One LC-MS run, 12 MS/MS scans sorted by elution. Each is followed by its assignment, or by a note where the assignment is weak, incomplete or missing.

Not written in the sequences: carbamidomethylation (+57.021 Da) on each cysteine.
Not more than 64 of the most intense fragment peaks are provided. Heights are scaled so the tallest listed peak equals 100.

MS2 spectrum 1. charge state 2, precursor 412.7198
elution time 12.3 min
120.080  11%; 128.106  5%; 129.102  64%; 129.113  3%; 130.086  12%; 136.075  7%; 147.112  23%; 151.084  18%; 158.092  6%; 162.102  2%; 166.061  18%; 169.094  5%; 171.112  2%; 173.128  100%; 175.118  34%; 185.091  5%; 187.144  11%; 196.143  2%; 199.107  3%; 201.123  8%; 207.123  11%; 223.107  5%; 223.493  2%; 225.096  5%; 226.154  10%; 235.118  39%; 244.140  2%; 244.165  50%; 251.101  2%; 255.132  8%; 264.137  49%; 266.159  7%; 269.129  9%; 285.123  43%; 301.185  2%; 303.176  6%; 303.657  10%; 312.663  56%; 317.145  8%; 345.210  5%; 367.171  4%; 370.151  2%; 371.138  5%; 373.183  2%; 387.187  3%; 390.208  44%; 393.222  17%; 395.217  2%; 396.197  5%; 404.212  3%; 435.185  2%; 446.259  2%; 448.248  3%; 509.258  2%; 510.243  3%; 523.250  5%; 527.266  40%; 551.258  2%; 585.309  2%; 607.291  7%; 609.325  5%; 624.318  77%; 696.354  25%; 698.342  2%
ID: SLPHSQR, probability 99%
From protein: Calcium homeostasis endoplasmic reticulum protein (Cherp, G5E8I8)
Measured neutral mass: 823.425 Da
Fragment ions: 173.13: a2+, 624.32: y5+, 312.66: y5++, 264.14: y4++, 390.21: y3+, 527.27: y4+, 235.12: internal PH, 175.12: y1+, 207.12: internal PH-CO, 303.66: y5-H2O++, 255.13: y4-H2O++, 201.12: b2+, 607.29: y5-NH3+, 303.18: y2+, 158.09: y1-NH3+, 225.10: internal HS, 510.24: y4-NH3+, 129.11: immonium R, 373.18: y3-NH3+, 509.26: y4-H2O+

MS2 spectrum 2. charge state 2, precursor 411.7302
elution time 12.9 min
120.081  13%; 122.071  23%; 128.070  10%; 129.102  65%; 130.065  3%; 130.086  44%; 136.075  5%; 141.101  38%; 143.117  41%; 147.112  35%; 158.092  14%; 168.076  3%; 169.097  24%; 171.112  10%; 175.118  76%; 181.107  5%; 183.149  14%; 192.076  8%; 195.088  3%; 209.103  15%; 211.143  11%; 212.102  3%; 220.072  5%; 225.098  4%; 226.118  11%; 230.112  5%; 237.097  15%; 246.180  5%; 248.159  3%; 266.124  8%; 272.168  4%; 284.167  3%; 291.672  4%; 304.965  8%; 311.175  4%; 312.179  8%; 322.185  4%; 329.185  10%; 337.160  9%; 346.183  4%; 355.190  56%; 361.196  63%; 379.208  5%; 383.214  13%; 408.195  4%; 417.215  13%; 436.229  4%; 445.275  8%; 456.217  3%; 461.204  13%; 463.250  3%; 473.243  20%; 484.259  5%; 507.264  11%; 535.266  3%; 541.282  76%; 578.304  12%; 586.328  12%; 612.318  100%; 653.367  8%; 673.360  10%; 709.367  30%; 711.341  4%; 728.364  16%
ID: LPAGTAHR, probability 99%
From protein: Ribosomal RNA processing protein 1 homolog A (Rrp1, P56183)
Measured neutral mass: 821.446 Da
Fragment ions: 612.32: y6+, 175.12: y1+, 541.28: y5+, 355.19: y7++, 709.37: y7+, 158.09: y1-NH3+, 183.15: a2+, 383.21: y3+, 226.12: internal PAG, 211.14: b2+, 312.18: y2+, 484.26: y4+, 230.11: internal AGT, 346.18: y7-H2O++, 212.10: internal AGT-H2O

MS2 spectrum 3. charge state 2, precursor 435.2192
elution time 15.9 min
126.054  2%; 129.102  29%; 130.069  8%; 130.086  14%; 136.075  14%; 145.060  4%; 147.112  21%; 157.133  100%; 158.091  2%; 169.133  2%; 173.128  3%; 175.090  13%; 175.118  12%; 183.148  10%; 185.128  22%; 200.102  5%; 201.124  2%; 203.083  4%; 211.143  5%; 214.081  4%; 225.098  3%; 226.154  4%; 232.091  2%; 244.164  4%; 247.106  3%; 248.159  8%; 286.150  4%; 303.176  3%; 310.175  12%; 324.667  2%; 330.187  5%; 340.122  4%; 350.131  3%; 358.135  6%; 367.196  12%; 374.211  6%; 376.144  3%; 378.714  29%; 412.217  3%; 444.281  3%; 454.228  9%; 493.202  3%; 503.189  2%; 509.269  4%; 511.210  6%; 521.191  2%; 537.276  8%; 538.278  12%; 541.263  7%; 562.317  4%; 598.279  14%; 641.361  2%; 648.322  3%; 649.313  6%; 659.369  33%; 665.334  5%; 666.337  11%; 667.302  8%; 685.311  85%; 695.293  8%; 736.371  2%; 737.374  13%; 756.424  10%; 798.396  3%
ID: ALSGSSGYK, probability 99%
From protein: General transcription factor IIE subunit 2 (Gtf2e2, Q9D902)
Measured neutral mass: 868.424 Da
Fragment ions: 157.13: a2+, 685.31: y7+, 129.10: y1-H2O+, 185.13: b2+, 147.11: y1+, 598.28: y6+, 136.08: immonium Y, 130.09: y1-NH3+, 310.18: y2+, 367.20: y3+, 454.23: y4+, 667.30: y7-H2O+, 541.26: y5+, 214.08: internal SGS-H2O, 145.06: internal SG, 244.16: a3+, 798.40: y8+, 173.13: internal LS-CO, 201.12: internal LS, 232.09: internal SGS

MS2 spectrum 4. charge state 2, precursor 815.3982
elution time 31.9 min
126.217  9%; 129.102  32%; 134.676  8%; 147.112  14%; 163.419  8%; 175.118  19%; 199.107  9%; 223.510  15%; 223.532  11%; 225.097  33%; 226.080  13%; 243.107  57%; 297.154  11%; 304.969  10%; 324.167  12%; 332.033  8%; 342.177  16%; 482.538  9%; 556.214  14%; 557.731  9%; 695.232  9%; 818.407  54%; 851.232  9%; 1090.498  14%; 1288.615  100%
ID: QNVPTGGSAPSPQAYR, probability 90%
From protein: Protein PRRC2B (Prrc2b, Q7TPM1)
Measured neutral mass: 1628.782 Da
Fragment ions: 1288.62: y13+, 243.11: b2+, 818.41: y7+, 225.10: b2-H2O+, 175.12: y1+, 342.18: b3+, 226.08: b2-NH3+, 324.17: b3-H2O+, 297.15: internal PQA, 199.11: internal PT

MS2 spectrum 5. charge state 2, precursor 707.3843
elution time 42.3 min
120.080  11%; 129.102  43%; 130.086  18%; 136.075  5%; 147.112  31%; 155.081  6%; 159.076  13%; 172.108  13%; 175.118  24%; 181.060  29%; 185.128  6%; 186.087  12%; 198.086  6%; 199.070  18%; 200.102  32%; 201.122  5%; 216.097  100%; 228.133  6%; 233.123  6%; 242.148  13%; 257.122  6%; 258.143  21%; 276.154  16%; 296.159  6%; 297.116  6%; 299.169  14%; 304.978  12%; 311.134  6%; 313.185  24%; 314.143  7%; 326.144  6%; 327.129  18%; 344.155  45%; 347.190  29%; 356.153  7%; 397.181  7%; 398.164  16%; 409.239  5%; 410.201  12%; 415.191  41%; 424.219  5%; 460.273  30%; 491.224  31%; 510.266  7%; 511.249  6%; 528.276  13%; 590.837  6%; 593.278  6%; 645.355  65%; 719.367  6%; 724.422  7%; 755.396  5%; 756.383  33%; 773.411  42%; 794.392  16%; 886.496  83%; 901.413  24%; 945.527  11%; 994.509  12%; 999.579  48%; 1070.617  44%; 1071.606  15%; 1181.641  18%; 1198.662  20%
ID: SQQALLQGQLAEK, probability 99%
From protein: General vesicular transport factor p115 (Uso1, Q9Z1Z0)
Measured neutral mass: 1412.754 Da
Fragment ions: 216.10: b2+, 886.50: y8+, 645.36: y6+, 999.58: y9+, 344.16: b3+, 1070.62: y10+, 129.10: y1-H2O+, 773.41: y7+, 415.19: b4+, 756.38: y7-NH3+, 200.10: internal QA, 147.11: y1+, 460.27: y4+, 347.19: y3+, 313.19: internal QAL, 258.14: y2-H2O+, 130.09: y1-NH3+, 1181.64: y11-NH3+, 327.13: b3-NH3+, 199.07: b2-NH3+, 398.16: b4-NH3+, 276.15: y2+, 299.17: internal LQG, 242.15: internal LQ, 528.28: b5+, 172.11: internal QA-CO, 186.09: internal QG, 510.27: b5-H2O+, 397.18: b4-H2O+, 314.14: internal QGQ, 198.09: b2-H2O+, 590.84: y11-H2O++, 326.14: b3-H2O+, 185.13: internal AL, 257.12: internal QQ, 511.25: b5-NH3+, 755.40: y7-H2O+

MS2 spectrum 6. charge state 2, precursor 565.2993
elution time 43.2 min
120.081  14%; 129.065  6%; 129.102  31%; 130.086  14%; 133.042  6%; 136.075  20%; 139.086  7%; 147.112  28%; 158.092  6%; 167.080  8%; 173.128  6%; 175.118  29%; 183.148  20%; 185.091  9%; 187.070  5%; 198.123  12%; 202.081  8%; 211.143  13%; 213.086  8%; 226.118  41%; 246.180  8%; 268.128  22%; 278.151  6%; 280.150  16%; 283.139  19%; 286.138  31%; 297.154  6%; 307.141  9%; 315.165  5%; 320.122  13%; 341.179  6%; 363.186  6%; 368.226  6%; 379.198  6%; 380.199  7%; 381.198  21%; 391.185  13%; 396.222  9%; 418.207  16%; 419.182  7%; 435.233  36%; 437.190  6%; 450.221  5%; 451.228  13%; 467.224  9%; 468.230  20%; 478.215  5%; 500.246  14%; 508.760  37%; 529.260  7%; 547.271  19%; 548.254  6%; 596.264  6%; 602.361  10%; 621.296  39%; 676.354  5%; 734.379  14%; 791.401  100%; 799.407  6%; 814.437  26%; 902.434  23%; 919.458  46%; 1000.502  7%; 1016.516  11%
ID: LPQGLGEPYR, probability 99%
From protein: TSC22 domain family protein 4 (Tsc22d4, Q9EQN3)
Measured neutral mass: 1128.584 Da
Fragment ions: 791.40: y7+, 919.46: y8+, 226.12: internal PQ, 621.30: y5+, 508.76: y9++, 435.23: y3+, 175.12: y1+, 902.43: y8-NH3+, 183.15: a2+, 136.08: immonium Y, 283.14: internal PQG, 418.21: y3-NH3+, 734.38: y6+, 500.25: y9-NH3++, 451.23: y8-H2O++, 211.14: b2+, 198.12: internal PQ-CO, 1016.52: y9+, 396.22: b4+, 379.20: b4-NH3+, 158.09: y1-NH3+, 368.23: a4+, 187.07: internal GE

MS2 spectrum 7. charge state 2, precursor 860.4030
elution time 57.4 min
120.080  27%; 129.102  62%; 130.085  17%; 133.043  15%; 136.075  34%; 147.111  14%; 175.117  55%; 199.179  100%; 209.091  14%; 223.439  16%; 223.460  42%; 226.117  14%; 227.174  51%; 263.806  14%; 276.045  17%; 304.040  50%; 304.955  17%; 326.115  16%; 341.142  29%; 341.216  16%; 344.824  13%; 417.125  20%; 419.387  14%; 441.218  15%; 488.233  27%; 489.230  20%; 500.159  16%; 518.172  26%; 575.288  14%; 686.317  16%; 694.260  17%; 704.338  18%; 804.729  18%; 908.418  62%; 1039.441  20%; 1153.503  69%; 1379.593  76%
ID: LINPENMGFEQSGQR, probability 99%
From protein: Sacsin (Sacs, Q9JLC8)
Measured neutral mass: 1718.791 Da
Fragment ions: 199.18: a2+, 1379.59: y12+, 1153.50: y10+, 908.42: y8+, 175.12: y1+, 227.17: b2+, 341.14: internal NPE, 120.08: immonium F, 704.34: y6+, 341.22: b3+, 686.32: y6-H2O+, 575.29: y5+

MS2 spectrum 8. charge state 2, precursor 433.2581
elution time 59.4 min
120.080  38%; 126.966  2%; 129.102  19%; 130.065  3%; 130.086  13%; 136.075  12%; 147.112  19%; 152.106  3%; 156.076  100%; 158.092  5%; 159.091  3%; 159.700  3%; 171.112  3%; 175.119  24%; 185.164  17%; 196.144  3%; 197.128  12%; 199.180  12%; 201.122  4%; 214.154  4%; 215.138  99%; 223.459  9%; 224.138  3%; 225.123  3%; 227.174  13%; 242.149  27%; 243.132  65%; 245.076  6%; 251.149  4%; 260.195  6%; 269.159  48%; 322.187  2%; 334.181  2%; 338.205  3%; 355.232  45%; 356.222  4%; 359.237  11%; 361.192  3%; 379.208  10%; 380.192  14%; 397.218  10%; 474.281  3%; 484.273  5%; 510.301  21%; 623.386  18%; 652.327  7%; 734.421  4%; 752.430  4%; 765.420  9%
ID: KNIYSLK, probability 45%; or KLNLYSK, probability 5%
Measured neutral mass: 864.502 Da
Fragment ions for the leading candidate: 510.30: y4+, 147.11: y1+, 129.10: y1-H2O+, 623.39: y5+, 130.09: y1-NH3+, 136.08: immonium Y, 260.20: y2+, 251.15: b4-H2O++, 356.22: b3+

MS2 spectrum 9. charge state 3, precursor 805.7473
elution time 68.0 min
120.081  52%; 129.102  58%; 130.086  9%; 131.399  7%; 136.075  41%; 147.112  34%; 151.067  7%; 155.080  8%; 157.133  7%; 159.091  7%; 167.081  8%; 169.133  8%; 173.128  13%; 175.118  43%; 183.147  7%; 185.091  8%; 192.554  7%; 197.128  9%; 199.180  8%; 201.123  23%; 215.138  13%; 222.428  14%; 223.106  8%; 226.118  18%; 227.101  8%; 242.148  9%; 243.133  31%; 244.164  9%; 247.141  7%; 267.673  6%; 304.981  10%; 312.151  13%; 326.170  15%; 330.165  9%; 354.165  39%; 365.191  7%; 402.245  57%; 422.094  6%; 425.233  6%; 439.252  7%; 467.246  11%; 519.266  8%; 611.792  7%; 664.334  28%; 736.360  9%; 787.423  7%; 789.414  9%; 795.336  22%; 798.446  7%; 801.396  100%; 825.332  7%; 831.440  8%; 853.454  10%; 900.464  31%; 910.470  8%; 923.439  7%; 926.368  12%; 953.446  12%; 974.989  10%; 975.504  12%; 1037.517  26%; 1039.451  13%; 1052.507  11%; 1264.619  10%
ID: [Gln->pyro-Glu]-QEILENKDVVVQHVHFDGLGR, probability 99%
From protein: Sorting and assembly machinery component 50 homolog (Samm50, Q8BGH2)
Measured neutral mass: 2414.220 Da
Fragment ions: 801.40: y7+, 402.25: y4+, 120.08: immonium F, 175.12: y1+, 354.17: b3+, 900.46: y8+, 243.13: internal EI, 664.33: y6+, 1037.52: y9+, 326.17: a3+, 215.14: internal EI-CO, 953.45: b8+, 467.25: b4+, 1052.51: b9+, 853.45: y15++, 974.99: y17++, 789.41: y14++, 519.27: y9++, 910.47: y16++, 439.25: a4+, 365.19: internal VQH

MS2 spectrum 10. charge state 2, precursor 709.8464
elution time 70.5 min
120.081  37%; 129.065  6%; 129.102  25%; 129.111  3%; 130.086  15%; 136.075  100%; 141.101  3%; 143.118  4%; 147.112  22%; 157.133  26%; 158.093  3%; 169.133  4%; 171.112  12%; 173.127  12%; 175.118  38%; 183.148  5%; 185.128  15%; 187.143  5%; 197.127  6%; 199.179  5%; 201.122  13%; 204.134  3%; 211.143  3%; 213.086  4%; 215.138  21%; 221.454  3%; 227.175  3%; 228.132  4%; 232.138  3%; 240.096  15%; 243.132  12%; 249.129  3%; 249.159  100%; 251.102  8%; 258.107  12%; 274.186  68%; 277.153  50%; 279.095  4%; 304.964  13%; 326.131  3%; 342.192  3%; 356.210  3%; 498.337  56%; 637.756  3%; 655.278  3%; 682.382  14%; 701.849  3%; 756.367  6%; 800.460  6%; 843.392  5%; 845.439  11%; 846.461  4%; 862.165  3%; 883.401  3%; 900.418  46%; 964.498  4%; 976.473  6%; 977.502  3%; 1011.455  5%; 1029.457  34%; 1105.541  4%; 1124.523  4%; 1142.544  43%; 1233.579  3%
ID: YILEGSGYFDVR, probability 99%
From protein: Acireductone dioxygenase (Adi1, Q99JT9)
Measured neutral mass: 1417.678 Da
Fragment ions: 249.16: a2+, 136.08: immonium Y, 274.19: y2+, 277.15: b2+, 900.42: y8+, 1142.54: y10+, 175.12: y1+, 120.08: immonium F, 1029.46: y9+, 215.14: internal LE-CO, 243.13: internal LE, 756.37: y6+, 199.18: internal IL-CO, 843.39: y7+, 1011.46: y9-H2O+, 1124.52: y10-H2O+, 227.18: internal IL, 158.09: y1-NH3+

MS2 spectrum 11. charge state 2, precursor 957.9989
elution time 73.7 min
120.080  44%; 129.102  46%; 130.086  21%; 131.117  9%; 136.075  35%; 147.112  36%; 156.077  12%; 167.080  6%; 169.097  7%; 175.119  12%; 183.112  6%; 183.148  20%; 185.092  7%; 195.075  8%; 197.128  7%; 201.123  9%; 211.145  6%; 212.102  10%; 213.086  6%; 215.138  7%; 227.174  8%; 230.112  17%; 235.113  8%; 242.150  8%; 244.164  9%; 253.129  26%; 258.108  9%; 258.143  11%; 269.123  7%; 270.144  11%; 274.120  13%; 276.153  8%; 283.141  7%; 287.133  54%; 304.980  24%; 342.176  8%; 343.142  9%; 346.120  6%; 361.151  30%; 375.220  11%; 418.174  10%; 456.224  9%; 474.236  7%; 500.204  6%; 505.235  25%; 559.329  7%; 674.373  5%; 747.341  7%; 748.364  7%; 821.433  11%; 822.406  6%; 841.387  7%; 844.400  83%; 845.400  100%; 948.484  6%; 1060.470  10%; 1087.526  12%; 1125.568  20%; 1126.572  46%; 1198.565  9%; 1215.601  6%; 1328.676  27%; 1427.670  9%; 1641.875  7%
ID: LCSLLLQEHFGEIVEK, probability 99%
From protein: DNA-directed RNA polymerase III subunit RPC3 (Polr3c, Q9D483)
Measured neutral mass: 1913.983 Da
Fragment ions: 129.10: y1-H2O+, 120.08: immonium F, 147.11: y1+, 361.15: b3+, 1328.68: y11+, 130.09: y1-NH3+, 274.12: b2+, 1087.53: y9+, 375.22: y3+, 258.14: y2-H2O+, 821.43: y7+, 343.14: b3-H2O+, 456.22: b4-H2O+, 1427.67: b12+, 1198.57: y10-NH3+, 276.15: y2+, 474.24: b4+, 1641.88: y14+, 1215.60: y10+, 674.37: y6+

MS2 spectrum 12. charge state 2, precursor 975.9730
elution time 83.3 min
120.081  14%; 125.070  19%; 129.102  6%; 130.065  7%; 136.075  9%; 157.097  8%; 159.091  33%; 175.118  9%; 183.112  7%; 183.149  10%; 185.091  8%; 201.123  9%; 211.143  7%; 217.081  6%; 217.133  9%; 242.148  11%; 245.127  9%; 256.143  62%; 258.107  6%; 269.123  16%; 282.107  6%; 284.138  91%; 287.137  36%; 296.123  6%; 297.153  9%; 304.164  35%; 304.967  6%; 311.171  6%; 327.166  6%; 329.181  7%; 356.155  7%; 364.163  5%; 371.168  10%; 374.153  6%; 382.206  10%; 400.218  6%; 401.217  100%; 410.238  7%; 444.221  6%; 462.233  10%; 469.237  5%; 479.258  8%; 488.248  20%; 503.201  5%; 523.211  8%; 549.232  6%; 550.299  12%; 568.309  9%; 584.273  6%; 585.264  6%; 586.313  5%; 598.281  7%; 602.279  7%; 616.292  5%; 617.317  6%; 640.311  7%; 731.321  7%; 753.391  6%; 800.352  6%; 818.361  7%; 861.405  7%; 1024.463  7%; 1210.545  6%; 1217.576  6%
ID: GALSASVFSEGQTLDSPWV, probability 90%
From protein: Methylthioribose-1-phosphate isomerase (Mri1, Q9CQT1)
Measured neutral mass: 1949.931 Da
Fragment ions: 401.22: y3+, 304.16: y2+, 159.09: immonium W, 488.25: y4+, 120.08: immonium F, 242.15: b3+, 371.17: internal SPW, 382.21: b5-H2O+, 568.31: b7-H2O+, 329.18: b4+, 400.22: b5+, 1217.58: b13-H2O+, 311.17: b4-H2O+, 585.26: y5-H2O+, 586.31: b7+, 469.24: b6-H2O+

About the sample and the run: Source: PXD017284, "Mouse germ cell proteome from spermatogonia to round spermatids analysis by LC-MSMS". Species sampled: Mus musculus. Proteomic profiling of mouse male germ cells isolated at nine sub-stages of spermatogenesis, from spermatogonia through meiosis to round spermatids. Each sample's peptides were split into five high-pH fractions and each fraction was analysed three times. Experimental condition: material: male germ cells; fraction: fraction 2. Protein digestion was performed with trypsin. Fragmentation by HCD; spectra measured on Q Exactive HF.